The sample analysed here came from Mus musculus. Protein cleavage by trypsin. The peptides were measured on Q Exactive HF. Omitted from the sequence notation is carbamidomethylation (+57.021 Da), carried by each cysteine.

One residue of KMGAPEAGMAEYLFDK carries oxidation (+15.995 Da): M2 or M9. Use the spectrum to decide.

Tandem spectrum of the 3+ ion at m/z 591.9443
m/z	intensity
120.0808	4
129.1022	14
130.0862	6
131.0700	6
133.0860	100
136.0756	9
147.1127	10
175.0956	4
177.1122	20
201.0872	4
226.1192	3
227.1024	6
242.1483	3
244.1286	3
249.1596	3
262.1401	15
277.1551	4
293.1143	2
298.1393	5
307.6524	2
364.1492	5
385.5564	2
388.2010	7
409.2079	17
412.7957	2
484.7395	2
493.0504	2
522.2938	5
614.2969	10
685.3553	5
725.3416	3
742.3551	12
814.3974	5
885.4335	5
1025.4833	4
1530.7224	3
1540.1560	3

b4 at 388.2010, b6 at 614.2969 and b8 at 742.3551 can be explained by M9 but not by M2. M9 is the modified position, so the peptide reads KMGAPEAGM[+15.9949]AEYLFDK.

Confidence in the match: 0.99
Labelled peaks: 120.0808 is immonium F, 129.1022 is y1-H2O, 130.0862 is y1-NH3, 136.0756 is immonium Y, 147.1127 is y1, 226.1192 is internal-GAP, 244.1286 is y2-H2O, 262.1401 is y2, 298.1393 is internal-APE, 307.6524 is b6 2+, 364.1492 is internal-AEY, 388.2010 is b4, 409.2079 is y3, 522.2938 is y4, 614.2969 is b6, 685.3553 is y5, 742.3551 is b8, 814.3974 is y6, 885.4335 is y7